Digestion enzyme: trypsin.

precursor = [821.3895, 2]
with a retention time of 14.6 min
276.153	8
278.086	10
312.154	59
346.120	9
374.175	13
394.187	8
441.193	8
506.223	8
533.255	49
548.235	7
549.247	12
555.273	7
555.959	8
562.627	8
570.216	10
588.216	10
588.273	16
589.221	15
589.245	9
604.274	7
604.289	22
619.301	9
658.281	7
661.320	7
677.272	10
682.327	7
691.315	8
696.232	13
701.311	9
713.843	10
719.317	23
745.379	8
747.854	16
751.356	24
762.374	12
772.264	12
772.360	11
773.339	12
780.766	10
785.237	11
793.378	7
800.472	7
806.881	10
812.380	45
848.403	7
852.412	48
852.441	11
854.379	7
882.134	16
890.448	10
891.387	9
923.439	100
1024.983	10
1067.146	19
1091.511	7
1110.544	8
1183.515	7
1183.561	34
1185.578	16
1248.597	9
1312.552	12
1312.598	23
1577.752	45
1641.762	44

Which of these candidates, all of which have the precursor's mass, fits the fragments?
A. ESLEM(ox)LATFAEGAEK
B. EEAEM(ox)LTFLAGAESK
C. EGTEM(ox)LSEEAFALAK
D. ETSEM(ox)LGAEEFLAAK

A, peptide ESLEM(ox)LATFAEGAEK.

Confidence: 0.99
Fragment ions:
  276.153 y(2)
  533.255 y(5)
  604.289 y(6)
  751.356 y(7)
  923.439 y(9)
  1183.561 y(11)
  1312.598 y(12)
  719.317 b(6)
  1248.597 y(12)-CH4SO
  747.854 y(14)-H2O(2+)
  312.154 b(3)-H2O
  441.193 b(4)-H2O
  701.311 b(6)-H2O
  812.380 prec-H2O(2+)
  1641.762 prec